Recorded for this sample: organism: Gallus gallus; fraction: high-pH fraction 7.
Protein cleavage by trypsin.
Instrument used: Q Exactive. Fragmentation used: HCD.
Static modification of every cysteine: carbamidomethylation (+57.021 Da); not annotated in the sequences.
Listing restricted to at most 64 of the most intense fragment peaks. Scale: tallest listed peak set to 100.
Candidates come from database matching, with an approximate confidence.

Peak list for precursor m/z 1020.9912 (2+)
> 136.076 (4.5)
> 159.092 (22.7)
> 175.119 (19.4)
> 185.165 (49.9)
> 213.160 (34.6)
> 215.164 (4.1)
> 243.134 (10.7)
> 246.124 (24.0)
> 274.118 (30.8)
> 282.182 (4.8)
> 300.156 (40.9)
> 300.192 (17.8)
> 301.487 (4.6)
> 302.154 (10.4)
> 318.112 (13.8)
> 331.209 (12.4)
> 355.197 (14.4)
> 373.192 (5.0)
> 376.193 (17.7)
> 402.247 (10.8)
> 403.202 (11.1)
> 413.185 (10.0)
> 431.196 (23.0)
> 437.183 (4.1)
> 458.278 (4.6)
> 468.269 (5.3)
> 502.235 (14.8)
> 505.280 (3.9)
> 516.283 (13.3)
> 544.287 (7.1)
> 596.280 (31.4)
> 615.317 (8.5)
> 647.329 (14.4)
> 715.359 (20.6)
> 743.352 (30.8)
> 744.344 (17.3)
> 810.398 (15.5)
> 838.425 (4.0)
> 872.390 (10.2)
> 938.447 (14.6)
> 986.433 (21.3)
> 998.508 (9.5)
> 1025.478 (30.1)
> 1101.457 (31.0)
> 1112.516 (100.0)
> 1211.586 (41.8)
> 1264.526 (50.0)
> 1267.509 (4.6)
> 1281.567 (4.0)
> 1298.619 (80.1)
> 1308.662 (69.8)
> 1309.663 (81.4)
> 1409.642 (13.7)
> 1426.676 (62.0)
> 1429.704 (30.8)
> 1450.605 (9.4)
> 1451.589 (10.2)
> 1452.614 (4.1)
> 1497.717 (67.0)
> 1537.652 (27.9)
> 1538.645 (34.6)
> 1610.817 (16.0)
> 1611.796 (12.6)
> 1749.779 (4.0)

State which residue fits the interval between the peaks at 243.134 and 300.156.
Delta = 57.022; match: glycine (G) (residue mass 57.021).

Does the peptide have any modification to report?
No, there is none to report.

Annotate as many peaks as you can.
175.12  y1
331.21  y3
402.25  y4
647.33  y6
810.40  y7
938.45  y8
1025.48  y9
1112.52  y10
1211.59  y11
1298.62  y12
1426.68  y13
1497.72  y14
243.13  b2
300.16  b3
431.20  b4
615.32  b6
1409.64  y13-NH3
413.19  b4-H2O
998.51  b10-H2O
403.20  a4
302.15  internal-GML
318.11  internal-EGM
373.19  internal-GMLA
136.08  immonium Y

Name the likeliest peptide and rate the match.
LEGMLAQSVSSQYNMAGVR
Certainty: 99%